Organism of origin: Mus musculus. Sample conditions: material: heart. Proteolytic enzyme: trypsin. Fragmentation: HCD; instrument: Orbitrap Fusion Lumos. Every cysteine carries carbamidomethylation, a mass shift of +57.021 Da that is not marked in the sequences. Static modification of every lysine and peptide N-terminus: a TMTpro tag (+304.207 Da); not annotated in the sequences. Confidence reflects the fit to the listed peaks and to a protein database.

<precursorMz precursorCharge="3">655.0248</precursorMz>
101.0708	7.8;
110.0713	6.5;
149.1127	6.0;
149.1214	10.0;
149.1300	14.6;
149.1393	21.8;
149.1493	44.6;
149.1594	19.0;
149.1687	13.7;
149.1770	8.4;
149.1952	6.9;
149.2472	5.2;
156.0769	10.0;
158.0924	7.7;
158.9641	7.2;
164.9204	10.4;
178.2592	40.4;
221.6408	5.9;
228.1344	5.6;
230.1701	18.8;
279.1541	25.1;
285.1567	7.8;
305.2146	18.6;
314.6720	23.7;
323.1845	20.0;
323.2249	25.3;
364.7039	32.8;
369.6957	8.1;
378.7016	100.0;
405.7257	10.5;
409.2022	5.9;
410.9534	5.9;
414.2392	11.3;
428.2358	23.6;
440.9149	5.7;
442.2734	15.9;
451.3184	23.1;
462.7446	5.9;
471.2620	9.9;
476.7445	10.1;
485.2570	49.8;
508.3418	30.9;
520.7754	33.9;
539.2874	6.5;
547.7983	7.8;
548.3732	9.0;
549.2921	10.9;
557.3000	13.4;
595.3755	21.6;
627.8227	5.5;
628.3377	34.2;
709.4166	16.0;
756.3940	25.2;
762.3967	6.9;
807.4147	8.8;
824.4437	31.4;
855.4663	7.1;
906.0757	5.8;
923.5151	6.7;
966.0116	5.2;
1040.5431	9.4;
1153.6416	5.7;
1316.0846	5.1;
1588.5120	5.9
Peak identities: 451.3184 is y1 +K | 508.3418 is y2 +G | 595.3755 is y3 +S | 709.4166 is y4 +N | 824.4437 is y5 +D | 923.5151 is y6 +V | 442.2734 is b1 +H | 221.6408 is b1++ | 557.3000 is b2 +D | 279.1541 is b2++ | 628.3377 is b3 +A | 314.6720 is b3++ | 756.3940 is b4 +Q | 378.7016 is b4++ | 855.4663 is b5 +V | 428.2358 is b5++ | 485.2570 is b6++ +N | 1040.5431 is b7 +A | 520.7754 is b7++ | 627.8227 is b9++ +VD | 807.4147 is y5-NH3 | 539.2874 is b2-H2O | 369.6957 is b4-H2O++ | 476.7445 is b6-NH3++ | 228.1344 is int QV | 285.1567 is int VNA | 101.0708 is imm Q | 110.0713 is imm H | 305.2146 is tag ion
Top hit: HDAQVNAVDNSGK, probability 99%
Elemental formula: C70[13C]14H137N21[15N]4O28
Error: +5.6 ppm
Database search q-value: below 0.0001
Species: Mus musculus
Precursor neutral mass: 1962.053 Da
Order taken from the database: none